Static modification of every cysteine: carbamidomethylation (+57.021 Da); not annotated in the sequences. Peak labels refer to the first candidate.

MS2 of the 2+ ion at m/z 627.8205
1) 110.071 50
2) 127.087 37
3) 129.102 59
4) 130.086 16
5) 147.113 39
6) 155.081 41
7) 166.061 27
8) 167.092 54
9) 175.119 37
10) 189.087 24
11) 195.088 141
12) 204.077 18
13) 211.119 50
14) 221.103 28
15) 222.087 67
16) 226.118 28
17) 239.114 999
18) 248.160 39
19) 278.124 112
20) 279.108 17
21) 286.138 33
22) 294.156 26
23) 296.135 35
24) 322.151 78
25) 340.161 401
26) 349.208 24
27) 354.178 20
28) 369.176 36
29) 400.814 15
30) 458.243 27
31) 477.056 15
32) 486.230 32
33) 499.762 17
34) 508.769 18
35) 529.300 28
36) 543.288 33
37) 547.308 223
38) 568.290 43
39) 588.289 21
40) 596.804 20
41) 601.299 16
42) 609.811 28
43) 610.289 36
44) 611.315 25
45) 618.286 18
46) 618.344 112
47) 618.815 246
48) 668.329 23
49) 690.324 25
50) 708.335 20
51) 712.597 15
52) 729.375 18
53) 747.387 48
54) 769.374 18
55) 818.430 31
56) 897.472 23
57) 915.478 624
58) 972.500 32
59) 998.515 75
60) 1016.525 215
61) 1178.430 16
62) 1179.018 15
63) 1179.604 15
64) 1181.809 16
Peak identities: 110.07 = immonium H, 129.10 = y1-18, 130.09 = y1-17, 147.11 = y1, 211.12 = a2, 221.10 = b2-18, 239.11 = b2, 248.16 = y2, 322.15 = b3-18, 340.16 = b3, 349.21 = y3, 369.18 = int. PAEA, 458.24 = y9^2, 499.76 = y10-18^2, 508.77 = y10^2, 529.30 = y5-18, 547.31 = y5, 568.29 = y11-18^2, 618.34 = y6, 618.82 = precursor-18^2, 690.32 = b7-18, 708.34 = b7, 729.38 = y7-18, 747.39 = y7, 818.43 = y8, 897.47 = y9-18, 915.48 = y9, 998.52 = y10-18, 1016.53 = y10
ID: THTPAEAPTTTK (0.99)
PTMs: none
Calculated mass: 1253.6252 Da
Precursor mass error: +1.0 ppm
Intensity explained: 76%
Bond coverage: 9 of 11
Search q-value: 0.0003
Neutral mass: 1253.626 Da
Residues whose order the peaks leave open: T1-H2, P8-T9

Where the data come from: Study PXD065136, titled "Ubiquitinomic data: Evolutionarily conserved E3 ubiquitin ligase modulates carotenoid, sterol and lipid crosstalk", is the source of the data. The material is from Phaffia rhodozyma. Conditions of this sample: strain: CBS 6938; material: cells; time: 12 h culture; extract: K-ε-GG ubiquitin remnant peptide enrichment. Proteins were subjected to digestion with trypsin. Instrument: Q Exactive HF-X, HCD.